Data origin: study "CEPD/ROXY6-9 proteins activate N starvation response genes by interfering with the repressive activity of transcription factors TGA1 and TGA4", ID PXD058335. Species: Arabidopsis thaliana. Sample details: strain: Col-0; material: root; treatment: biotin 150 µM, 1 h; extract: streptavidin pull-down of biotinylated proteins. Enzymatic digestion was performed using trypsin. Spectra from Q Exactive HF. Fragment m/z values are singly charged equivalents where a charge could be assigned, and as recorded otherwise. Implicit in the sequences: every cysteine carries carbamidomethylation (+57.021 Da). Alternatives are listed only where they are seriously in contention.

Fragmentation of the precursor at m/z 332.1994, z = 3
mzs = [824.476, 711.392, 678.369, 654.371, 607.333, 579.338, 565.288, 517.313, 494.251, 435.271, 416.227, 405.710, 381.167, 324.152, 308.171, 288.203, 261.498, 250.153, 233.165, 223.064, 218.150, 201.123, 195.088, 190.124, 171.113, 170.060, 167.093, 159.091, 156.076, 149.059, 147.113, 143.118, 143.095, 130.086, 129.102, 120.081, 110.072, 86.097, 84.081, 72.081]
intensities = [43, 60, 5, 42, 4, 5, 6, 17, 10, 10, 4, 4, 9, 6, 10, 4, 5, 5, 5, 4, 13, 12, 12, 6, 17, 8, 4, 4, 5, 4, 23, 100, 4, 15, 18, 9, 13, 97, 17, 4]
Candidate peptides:
- GLLGHWLAK 99%
Chemical formula: C48H75N13O10
Precursor error: +0.4 ppm
Bond coverage: 6 of 8
Precursor neutral mass: 993.576 Da
Residues the ladder does not order: G1-L2, W6-L7
Fragment ions:
143.118 a2
86.097 immonium L/I
711.392 y6
824.476 y7
654.371 y5
147.113 y1
129.102 y1-H2O
84.081 immonium K-NH3
171.113 b2
517.313 y4
130.086 y1-NH3
218.150 y2
110.072 immonium H
195.088 internal GH
201.123 y2-NH3
308.171 internal LGH
494.251 internal LGHW
381.167 internal GHW
167.093 internal GH-CO
159.091 immonium W